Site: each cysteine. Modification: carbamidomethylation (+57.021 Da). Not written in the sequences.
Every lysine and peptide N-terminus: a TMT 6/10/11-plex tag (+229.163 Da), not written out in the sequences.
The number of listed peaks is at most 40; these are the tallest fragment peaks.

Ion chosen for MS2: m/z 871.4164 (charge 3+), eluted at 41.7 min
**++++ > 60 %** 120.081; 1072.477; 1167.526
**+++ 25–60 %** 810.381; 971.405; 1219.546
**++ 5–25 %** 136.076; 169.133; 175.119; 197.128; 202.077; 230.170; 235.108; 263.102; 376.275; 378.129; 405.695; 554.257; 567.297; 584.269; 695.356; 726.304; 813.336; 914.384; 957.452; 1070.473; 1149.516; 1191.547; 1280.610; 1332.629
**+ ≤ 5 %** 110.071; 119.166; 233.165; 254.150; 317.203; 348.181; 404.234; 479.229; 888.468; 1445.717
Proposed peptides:
1) SSYQDFDFIIPVGTSGDTYDR | near certain, 99%
Chemical formula: C114[13C]4H171N26[15N]O40
Calculated monoisotopic mass: 2611.2281 Da
Share of listed intensity explained: 93%
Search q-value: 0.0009
Neutral mass: 2611.227 Da
Order taken from the database: G16-D17, T18-D20
What each peak is: y1 (175.12), y4 (554.26), y6 (726.30), y7 (813.34), y8 (914.38), y9 (971.41), y10 (1070.47), y11 (1167.53), y11++ (584.27), y12 (1280.61), b1 (317.20), b2 (404.23), b3 (567.30), b4 (695.36), b5 (810.38), b6 (957.45), b7 (1072.48), b8 (1219.55), b9 (1332.63), b10 (1445.72), y11-H2O (1149.52), a8 (1191.55), int(PV-CO) (169.13), int(PV) (197.13), int(DF-CO) (235.11), int(PVG) (254.15), int(DF) (263.10), int(DFD) (378.13), imm F (120.08), imm Y (136.08), intact tag (230.17)

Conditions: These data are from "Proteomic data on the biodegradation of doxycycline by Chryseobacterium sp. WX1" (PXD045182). The sample comes from Chryseobacterium sp. P567. Protease used: trypsin. Spectra from Orbitrap Exploris 480, fragmentation method HCD.